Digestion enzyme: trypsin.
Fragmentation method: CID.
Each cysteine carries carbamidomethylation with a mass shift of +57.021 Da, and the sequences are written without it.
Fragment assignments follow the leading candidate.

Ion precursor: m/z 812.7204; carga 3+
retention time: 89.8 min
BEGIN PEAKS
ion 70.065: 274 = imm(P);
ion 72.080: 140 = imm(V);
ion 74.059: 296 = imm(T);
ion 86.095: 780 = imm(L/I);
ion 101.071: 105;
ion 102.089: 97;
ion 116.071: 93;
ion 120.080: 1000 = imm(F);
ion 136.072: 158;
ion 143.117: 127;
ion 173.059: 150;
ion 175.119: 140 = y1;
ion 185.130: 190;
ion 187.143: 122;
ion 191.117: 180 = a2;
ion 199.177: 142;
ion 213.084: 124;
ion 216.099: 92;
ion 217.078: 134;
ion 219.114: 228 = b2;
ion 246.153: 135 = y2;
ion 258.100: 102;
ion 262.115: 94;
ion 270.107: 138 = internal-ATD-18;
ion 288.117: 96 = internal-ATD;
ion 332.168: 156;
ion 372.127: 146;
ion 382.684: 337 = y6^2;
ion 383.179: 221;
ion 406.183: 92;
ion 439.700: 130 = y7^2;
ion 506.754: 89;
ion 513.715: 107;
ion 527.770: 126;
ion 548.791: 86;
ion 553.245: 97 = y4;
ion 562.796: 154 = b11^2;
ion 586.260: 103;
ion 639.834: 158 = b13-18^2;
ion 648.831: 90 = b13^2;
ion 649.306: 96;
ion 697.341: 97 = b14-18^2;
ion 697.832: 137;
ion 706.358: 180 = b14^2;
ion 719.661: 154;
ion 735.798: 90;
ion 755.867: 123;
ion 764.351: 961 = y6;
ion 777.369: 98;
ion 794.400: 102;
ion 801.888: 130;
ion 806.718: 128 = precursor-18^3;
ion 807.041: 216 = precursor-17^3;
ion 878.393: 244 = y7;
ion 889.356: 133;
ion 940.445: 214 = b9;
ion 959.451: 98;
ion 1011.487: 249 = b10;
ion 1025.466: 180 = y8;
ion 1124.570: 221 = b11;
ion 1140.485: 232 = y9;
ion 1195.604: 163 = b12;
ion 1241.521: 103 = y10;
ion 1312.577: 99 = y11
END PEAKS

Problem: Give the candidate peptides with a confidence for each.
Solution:
- AFLDAGHEVALATDFNPNCFAR	high, 99%

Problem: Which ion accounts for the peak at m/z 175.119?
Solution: Assignment for m/z 175.119: y1, i.e. the last residue (R), charge 1+.

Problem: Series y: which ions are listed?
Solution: y1, y2, y4, y6, y7, y8, y9, y10 and y11.